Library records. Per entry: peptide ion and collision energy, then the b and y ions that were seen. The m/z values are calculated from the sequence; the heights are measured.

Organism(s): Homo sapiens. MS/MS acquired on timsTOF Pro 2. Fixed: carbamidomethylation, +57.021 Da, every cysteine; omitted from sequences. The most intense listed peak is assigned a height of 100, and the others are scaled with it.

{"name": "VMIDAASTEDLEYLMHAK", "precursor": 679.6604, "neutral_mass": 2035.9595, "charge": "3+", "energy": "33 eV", "x": [231.116, 344.200, 355.209, 459.227, 486.249, 560.279, 599.333, 624.800, 675.324, 688.333, 718.840, 754.359, 762.397, 789.877, 847.391, 891.439, 903.933, 918.424, 969.453, 1004.523, 1033.451, 1119.550, 1248.593], "int": [64, 96, 74, 46, 76, 33, 54, 32, 100, 30, 31, 51, 71, 27, 48, 40, 71, 39, 35, 27, 12, 30, 27], "ion": ["b2", "b3", "y3", "b4", "y4", "y9^2", "y5", "y10^2", "y11^2", "b7", "y12^2", "y13^2", "y6", "y14^2", "y15^2", "y7", "y16^2", "b9", "y17^2", "y8", "b10", "y9", "y10"]}

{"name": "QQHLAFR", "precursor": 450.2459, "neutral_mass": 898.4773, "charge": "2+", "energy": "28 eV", "x": [322.187, 393.224, 394.183, 506.309, 643.367, 725.373, 771.426], "int": [97, 57, 22, 100, 88, 26, 14], "ion": ["y2", "y3", "b3", "y4", "y5", "b6", "y6"]}

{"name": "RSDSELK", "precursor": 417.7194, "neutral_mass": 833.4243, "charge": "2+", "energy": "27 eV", "x": [260.197, 359.167, 389.239, 446.199, 476.271, 575.242, 591.298, 678.330, 688.326], "int": [16, 33, 12, 40, 6, 100, 6, 13, 37], "ion": ["y2", "b3", "y3", "b4", "y4", "b5", "y5", "y6", "b6"]}

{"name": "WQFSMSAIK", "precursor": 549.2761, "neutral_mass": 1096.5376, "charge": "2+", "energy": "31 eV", "x": [260.197, 315.145, 331.234, 418.266, 549.307, 636.339, 783.407, 911.466], "int": [48, 66, 13, 60, 38, 95, 100, 68], "ion": ["y2", "b2", "y3", "y4", "y5", "y6", "y7", "y8"]}

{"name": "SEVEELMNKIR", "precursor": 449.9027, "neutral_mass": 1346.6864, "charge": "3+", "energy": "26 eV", "x": [288.203, 331.194, 387.736, 452.258, 661.381, 774.465, 903.508], "int": [53, 44, 97, 100, 53, 41, 22], "ion": ["y2", "y5^2", "y6^2", "y7^2", "y5", "y6", "y7"]}

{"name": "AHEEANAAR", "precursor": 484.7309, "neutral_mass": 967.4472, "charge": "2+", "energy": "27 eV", "x": [209.103, 338.146, 431.236, 467.188, 502.273, 538.226, 631.316, 652.269, 723.306, 760.358, 897.417], "int": [29, 28, 27, 7, 21, 13, 100, 23, 26, 98, 23], "ion": ["b2", "b3", "y4", "b4", "y5", "b5", "y6", "b6", "b7", "y7", "y8"]}

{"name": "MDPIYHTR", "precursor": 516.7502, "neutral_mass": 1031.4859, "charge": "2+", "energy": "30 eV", "x": [247.075, 276.167, 344.127, 413.226, 457.212, 576.289, 689.373, 786.426, 901.453], "int": [44, 47, 33, 52, 54, 100, 35, 99, 18], "ion": ["b2", "y2", "b3", "y3", "b4", "y4", "y5", "y6", "y7"]}

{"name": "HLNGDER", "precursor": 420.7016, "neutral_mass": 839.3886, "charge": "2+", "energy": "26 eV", "x": [304.162, 365.193, 419.188, 422.215, 590.253, 666.284, 703.337], "int": [14, 44, 38, 49, 52, 48, 100], "ion": ["y2", "b3", "y3", "b4", "y5", "b6", "y6"]}

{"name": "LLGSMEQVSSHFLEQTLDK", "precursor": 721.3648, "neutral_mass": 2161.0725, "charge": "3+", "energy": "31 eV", "x": [227.175, 284.197, 371.229, 375.224, 476.271, 502.269, 585.285, 604.330, 652.828, 702.362, 715.361, 766.391, 779.882, 830.912, 843.911, 846.457, 858.439, 896.433, 939.949, 968.459, 1025.001, 1304.648], "int": [50, 43, 47, 25, 62, 57, 44, 56, 35, 32, 81, 27, 24, 40, 53, 22, 40, 72, 54, 100, 45, 26], "ion": ["b2", "b3", "b4", "y3", "y4", "b5", "b11^2", "y5", "y11^2", "y12^2", "b13^2", "y13^2", "b14^2", "y14^2", "b15^2", "y7", "b8", "y15^2", "y16^2", "y17^2", "y18^2", "y11"]}

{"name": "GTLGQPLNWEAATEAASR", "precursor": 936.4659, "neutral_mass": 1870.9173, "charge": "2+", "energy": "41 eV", "x": [329.182, 404.225, 457.241, 533.268, 634.315, 667.377, 705.353, 776.390, 905.432, 1096.542, 1205.555], "int": [59, 55, 100, 41, 15, 15, 58, 42, 57, 14, 39], "ion": ["b4", "y4", "b5", "y5", "y6", "b7", "y7", "y8", "y9", "b10", "y11"]}